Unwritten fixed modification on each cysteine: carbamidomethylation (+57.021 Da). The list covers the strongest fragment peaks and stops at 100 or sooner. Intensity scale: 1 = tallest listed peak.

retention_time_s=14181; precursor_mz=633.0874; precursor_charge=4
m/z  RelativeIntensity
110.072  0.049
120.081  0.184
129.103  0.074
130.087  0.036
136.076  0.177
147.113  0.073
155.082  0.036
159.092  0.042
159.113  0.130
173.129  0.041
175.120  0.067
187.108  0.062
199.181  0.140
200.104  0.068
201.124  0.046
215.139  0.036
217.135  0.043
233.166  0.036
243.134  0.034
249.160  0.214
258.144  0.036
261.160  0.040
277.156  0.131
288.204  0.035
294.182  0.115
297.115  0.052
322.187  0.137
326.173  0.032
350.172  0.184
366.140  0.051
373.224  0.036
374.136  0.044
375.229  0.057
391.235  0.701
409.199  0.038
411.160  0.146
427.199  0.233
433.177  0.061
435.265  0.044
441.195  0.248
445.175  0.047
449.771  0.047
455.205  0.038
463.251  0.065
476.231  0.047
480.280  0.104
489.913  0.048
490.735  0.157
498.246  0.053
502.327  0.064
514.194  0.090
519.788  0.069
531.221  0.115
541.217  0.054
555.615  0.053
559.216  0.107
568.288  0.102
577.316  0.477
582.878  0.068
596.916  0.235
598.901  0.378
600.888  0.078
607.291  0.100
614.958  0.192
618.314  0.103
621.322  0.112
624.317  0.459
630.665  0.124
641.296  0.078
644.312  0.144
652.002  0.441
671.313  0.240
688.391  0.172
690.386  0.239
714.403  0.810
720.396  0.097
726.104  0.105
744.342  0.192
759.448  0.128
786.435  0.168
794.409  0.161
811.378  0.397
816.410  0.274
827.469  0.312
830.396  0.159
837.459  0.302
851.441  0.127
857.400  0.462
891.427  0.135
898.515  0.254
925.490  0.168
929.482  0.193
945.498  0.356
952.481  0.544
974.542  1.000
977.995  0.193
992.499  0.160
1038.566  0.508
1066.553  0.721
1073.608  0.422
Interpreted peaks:
147.113  y1 +K
480.280  y4 +GYL
714.403  y6 +PH
827.469  y7 +L
974.542  y8 +F
1073.608  y9 +V
652.002  y17+++
187.108  b2 +SV
350.172  b3 +Y
463.251  b4 +I
129.103  y1-H2O
130.087  y1-NH3
159.113  a2
374.136  int PM[+15.9949]E
445.175  int PM[+15.9949]EA
455.205  int PHGY
568.288  int PHGYL
110.072  Imm-H
120.081  Imm-F
136.076  Imm-Y
ID: SVYIIPM[+15.9949]EALEGHVFLPHGYLK (0.90)
Calculated mass: 2528.3138 Da
Error: +2.7 ppm
Share of listed intensity explained: 25%
Bond coverage: 10 of 21
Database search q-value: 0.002
Protein match: Putative transmembrane protein (BN1205_044900, B9PU35)
Protein positions: 350-371
Protein's organism: Toxoplasma gondii
Precursor neutral mass: 2528.320 Da
Residues the ladder does not order: S1-V2, P6-H13, P17-H18, G19-L21

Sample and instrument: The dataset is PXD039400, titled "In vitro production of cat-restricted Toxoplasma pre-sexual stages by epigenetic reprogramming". The study's record names Homo sapiens and Toxoplasma gondii RH. Conditions of this sample: strain: RH AP2XII-1 mAID / AP2XI-2 mAID; material: infected human foreskin fibroblast cells; genotype: AP2XII-1 and AP2XI-2 conditional double knockdown (auxin-inducible degron); treatment: indole-3-acetic acid (AP2 depletion); time: 48 h; medium: DMEM with 10% fetal bovine serum. Digested with trypsin. The experiment used Q Exactive HF as its mass spectrometer.